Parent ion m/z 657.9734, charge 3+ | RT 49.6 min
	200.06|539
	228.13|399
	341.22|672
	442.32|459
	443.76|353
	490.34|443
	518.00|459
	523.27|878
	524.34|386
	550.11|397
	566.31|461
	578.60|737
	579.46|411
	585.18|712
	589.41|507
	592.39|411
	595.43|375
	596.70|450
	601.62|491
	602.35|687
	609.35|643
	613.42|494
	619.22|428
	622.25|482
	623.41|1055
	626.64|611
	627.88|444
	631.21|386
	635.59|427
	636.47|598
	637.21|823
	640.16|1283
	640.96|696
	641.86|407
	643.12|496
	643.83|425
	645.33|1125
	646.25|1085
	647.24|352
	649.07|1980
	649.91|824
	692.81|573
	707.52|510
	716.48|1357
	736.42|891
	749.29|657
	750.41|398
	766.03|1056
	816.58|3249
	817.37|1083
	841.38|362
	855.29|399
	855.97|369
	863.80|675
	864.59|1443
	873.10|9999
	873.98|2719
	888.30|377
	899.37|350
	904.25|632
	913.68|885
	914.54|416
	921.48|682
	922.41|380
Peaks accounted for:
341.22  b3
442.32  b4
490.34  y4
523.27  b5-H2O
589.41  y5
716.48  y12²⁺
736.42  y6
766.03  y13²⁺
816.58  y14²⁺
873.10  y15²⁺
913.68  b16²⁺
921.48  y8
922.41  y8 M+1
First choice: NILTVEMSM[Dioxidation]GQM[Oxidation]VEDVK
Assignment confidence: 60%
Other candidates: NILTVEM[Oxidation]SM[Dioxidation]GQMVEDVK, 25%
Same sequence; the site is what is uncertain.
Measured neutral mass: 1970.898 Da

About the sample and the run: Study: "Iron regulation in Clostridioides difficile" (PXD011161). Derived from Clostridioides difficile 050-P50-2011. Experimental condition: material: cells (cytoplasmic proteome); genotype: wild type; treatment: high iron; dose: 15 µM iron; time: exponential growth phase; medium: Clostridium difficile minimal medium (CDMM). Digestion protease: trypsin. Mass spectrometer LTQ Orbitrap Elite, fragmentation CID. Fragment m/z values are accurate only to about 0.5.